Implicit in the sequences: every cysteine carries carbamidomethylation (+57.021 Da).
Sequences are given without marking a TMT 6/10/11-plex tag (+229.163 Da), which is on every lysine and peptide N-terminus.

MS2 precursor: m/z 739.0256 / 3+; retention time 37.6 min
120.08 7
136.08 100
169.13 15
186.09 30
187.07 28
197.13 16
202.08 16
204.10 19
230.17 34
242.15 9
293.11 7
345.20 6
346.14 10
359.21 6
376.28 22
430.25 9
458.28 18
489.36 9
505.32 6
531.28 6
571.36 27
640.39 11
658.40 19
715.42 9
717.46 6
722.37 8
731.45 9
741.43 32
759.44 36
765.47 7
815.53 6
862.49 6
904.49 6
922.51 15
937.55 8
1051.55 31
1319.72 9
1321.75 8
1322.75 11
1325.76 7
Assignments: y2 at 204.10, b1 at 345.20, b2 at 458.28, b3 at 571.36, b4 at 658.40, b5 at 759.44, b6 at 922.51, b7 at 1051.55, y2-H2O at 186.09, y2-NH3 at 187.07, b4-H2O at 640.39, b5-H2O at 741.43, b6-H2O at 904.49, a5 at 731.45, int PV-CO at 169.13, int PV at 197.13, int IQ at 242.15, int YE at 293.11, Y immonium at 136.08, tag ion at 230.17
Rank 1: DLLSTYEYDGDNSPVIQG
Confidence: 0.90
Runners-up: none in contention
PTMs: only the fixed ones; Bonds covered: 8 of 17; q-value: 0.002; Measured neutral mass: 2214.055 Da; Peptide ends: one end was not made by the enzyme; Order not fixed by the main ion series: Y8-I16, Q17-G18

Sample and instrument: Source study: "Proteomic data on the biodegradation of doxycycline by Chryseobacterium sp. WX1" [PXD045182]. The material is from Chryseobacterium sp. P567. Sample conditions: strain: WX1; material: cells; time: 24 h; medium: doxycycline degradation medium. The protein sample was treated with trypsin for digestion. Run on Orbitrap Exploris 480, fragmented with HCD.